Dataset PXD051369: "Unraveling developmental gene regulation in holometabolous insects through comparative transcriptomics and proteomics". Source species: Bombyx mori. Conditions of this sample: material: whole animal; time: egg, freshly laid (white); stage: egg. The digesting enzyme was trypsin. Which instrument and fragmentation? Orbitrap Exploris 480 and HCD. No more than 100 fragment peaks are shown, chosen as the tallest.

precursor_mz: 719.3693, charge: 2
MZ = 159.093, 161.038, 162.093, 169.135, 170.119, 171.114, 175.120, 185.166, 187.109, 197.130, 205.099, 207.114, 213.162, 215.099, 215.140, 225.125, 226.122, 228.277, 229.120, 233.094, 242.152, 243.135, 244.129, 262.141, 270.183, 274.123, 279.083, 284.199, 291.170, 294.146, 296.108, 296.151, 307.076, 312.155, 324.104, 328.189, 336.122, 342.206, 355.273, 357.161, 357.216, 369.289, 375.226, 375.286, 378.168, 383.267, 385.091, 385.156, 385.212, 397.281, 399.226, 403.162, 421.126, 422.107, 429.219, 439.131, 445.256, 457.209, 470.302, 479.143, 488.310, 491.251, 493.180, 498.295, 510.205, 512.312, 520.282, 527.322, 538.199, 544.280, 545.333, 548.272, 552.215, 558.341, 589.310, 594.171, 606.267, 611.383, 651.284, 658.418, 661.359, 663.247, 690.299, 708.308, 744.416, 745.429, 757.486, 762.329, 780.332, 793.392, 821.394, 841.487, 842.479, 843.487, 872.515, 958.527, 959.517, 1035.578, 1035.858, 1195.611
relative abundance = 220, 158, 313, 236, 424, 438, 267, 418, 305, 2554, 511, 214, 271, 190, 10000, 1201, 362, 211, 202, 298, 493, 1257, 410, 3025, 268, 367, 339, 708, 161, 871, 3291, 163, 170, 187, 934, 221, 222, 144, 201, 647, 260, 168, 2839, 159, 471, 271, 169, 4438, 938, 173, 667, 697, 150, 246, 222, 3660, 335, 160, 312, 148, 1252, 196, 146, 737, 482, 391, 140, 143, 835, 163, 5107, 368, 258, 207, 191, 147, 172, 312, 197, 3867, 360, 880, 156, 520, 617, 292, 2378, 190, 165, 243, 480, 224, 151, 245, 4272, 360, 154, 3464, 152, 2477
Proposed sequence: EIC[Carbamidomethyl]YDVLGLLDK
Chance of being right: 99%
Mods: carbamidomethylation on C3
Molecular formula: C64H104N14O21S
Monoisotopic mass: 1436.7221 Da
Explained intensity: 76%
Fragment annotation: 262.141 = y2; 375.226 = y3; 488.310 = y4; 545.333 = y5; 658.418 = y6; 757.486 = y7; 872.515 = y8; 1035.578 = y9; 1195.611 = y10; 243.135 = b2; 780.332 = b6; 244.129 = y2-H2O; 357.216 = y3-H2O; 470.302 = y4-H2O; 527.322 = y5-H2O; 225.125 = b2-H2O; 385.156 = b3-H2O; 663.247 = b5-H2O; 215.140 = a2; 171.114 = LG internal; 185.166 = VL-CO internal; 213.162 = VL internal; 229.120 = LD internal; 270.183 = VLG internal; 274.123 = IC[Carbamidomethyl] internal; 284.199 = LGL internal; 296.108 = C[Carbamidomethyl]Y-CO internal; 324.104 = C[Carbamidomethyl]Y internal; 328.189 = DVL internal; 342.206 = LLD internal; 378.168 = YDV internal; 383.267 = VLGL internal; 385.212 = DVLG internal; 397.281 = LGLL internal; 399.226 = GLLD internal; 439.131 = C[Carbamidomethyl]YD internal; 491.251 = YDVL internal; 538.199 = C[Carbamidomethyl]YDV internal; 552.215 = IC[Carbamidomethyl]YD internal